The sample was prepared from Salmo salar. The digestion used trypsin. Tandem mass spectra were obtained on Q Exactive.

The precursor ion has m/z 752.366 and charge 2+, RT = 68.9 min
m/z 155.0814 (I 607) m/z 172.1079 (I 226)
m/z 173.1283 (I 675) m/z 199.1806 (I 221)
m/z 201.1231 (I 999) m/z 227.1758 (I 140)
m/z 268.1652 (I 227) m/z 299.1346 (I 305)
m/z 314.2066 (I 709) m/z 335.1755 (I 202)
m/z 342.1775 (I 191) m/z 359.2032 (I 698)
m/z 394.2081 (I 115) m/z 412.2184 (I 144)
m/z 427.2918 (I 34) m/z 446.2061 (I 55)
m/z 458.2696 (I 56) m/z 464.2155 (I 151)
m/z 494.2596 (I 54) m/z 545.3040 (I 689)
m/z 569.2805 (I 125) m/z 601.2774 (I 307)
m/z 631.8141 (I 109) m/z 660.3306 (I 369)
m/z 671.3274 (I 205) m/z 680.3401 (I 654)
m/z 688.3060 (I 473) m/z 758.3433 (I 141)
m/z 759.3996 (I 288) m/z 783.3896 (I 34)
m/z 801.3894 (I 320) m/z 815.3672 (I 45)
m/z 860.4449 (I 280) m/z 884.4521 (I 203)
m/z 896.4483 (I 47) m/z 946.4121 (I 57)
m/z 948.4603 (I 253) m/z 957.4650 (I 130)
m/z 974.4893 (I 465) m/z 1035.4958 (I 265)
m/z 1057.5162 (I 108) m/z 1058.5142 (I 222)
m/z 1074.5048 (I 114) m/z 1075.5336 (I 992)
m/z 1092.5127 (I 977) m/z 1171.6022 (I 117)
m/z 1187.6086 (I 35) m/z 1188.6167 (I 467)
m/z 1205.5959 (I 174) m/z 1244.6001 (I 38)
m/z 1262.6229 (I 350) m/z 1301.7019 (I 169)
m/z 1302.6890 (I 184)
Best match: GSPGLGSFLSHEGMK
Confidence in the match: high, 99%
Modified residues: none
Formula: C65H102N18O21S
Monoisotopic mass: 1502.7188 Da
Explained intensity: 36%
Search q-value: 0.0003
Taxon: Salmo salar
Labelled peaks: y10 = 1092.5127; y13^2 = 680.3401; y6 = 688.3060; y12 = 1262.6229; y7 = 801.3894; y5 = 601.2774; b4 = 299.1346; y9 = 1035.4958; y8 = 948.4603; int PGL = 268.1652; y13-H2O^2 = 671.3274; y3 = 335.1755; y11 = 1205.5959; y4 = 464.2155; b5 = 412.2184; b5-H2O = 394.2081; y10-H2O = 1074.5048; y12^2 = 631.8141; y4-H2O = 446.2061; y12-H2O = 1244.6001; y7-H2O = 783.3896